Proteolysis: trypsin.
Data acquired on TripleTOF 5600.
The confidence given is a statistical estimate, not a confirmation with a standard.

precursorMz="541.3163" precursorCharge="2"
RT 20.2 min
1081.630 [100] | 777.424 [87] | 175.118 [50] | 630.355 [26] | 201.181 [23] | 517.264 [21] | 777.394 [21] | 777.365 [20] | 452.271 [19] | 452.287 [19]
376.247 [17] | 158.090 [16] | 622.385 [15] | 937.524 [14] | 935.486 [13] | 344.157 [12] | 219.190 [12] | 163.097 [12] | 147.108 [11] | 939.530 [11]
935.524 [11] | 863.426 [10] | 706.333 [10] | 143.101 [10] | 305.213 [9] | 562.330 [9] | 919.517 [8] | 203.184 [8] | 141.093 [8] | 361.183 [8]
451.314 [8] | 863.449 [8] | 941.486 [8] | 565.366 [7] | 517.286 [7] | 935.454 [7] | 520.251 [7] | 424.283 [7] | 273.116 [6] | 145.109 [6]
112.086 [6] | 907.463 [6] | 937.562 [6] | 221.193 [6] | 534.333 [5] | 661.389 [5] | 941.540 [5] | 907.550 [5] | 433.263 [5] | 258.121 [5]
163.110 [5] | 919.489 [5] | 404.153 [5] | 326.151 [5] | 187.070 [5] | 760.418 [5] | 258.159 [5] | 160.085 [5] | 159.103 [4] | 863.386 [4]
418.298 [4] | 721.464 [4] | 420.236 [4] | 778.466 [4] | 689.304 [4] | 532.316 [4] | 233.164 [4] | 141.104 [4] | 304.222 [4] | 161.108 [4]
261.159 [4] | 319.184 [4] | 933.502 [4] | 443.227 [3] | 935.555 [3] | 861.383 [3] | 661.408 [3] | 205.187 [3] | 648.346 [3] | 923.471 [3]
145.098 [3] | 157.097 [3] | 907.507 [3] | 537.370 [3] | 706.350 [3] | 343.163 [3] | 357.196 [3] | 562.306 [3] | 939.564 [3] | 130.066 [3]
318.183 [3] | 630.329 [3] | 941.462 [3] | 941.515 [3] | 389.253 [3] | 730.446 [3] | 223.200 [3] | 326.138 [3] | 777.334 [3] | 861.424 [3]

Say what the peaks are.
175.118 is y1 | 361.183 is y3 | 517.264 is y5 | 630.355 is y6 | 452.287 is b1 | 565.366 is b2 | 622.385 is b3 | 721.464 is b4 | 778.466 is b5 | 907.507 is b6 | 158.090 is y1-NH3 | 344.157 is y3-NH3 | 443.227 is y4-NH3 | 424.283 is a1 | 537.370 is a2 | 532.316 is precursor-H2O^2 | 1081.630 is precursor | 112.086 is imm(R-NH3) | 305.213 is cleaved tag

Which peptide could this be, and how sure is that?
(itraq8)-FIGVGER - 98%

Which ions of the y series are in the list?
y1, y3, y5 and y6.

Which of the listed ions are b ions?
b1, b2, b3, b4, b5 and b6.

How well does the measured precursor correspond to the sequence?
Calculation gives m/z 541.3190, hence an error of -5.0 ppm.